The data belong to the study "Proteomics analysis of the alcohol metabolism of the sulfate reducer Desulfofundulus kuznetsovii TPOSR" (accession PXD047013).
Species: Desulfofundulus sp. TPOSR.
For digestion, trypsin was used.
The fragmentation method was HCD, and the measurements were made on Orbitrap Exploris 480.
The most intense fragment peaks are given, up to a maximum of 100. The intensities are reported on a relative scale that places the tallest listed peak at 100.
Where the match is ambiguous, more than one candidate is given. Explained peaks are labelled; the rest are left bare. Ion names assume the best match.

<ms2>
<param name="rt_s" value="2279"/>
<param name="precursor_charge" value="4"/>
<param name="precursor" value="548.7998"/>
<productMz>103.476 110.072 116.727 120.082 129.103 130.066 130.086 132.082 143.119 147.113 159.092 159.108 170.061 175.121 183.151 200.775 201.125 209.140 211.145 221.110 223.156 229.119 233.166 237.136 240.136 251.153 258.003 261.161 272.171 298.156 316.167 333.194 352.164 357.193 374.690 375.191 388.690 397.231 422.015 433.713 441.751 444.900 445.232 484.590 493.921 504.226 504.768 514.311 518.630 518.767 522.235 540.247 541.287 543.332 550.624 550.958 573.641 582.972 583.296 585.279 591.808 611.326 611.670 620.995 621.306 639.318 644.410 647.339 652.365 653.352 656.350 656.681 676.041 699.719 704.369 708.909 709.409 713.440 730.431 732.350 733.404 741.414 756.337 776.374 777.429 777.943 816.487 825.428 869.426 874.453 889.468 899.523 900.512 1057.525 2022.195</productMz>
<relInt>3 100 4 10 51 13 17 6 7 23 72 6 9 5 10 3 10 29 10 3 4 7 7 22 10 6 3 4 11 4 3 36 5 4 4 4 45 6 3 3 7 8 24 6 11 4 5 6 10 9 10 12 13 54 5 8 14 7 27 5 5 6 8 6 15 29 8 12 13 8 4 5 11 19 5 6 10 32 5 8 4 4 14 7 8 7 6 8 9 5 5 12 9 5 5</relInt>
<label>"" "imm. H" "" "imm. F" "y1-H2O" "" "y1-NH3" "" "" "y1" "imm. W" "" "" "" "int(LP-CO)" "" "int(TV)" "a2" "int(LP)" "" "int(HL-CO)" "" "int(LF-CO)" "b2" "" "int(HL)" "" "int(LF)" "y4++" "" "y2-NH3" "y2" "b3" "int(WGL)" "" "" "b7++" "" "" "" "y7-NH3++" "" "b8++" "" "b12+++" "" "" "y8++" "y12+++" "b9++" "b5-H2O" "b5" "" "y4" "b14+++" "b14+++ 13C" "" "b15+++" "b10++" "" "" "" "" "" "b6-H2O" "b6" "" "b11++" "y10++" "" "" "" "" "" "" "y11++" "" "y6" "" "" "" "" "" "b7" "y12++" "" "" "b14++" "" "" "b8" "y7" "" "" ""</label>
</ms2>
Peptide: HVDSTVHLFEKWGLPIWK
Confidence in the match: 99%
Molecular formula: C106H154N26O25; Calculated monoisotopic mass: 2191.1578 Da; Precursor mass error: +5.6 ppm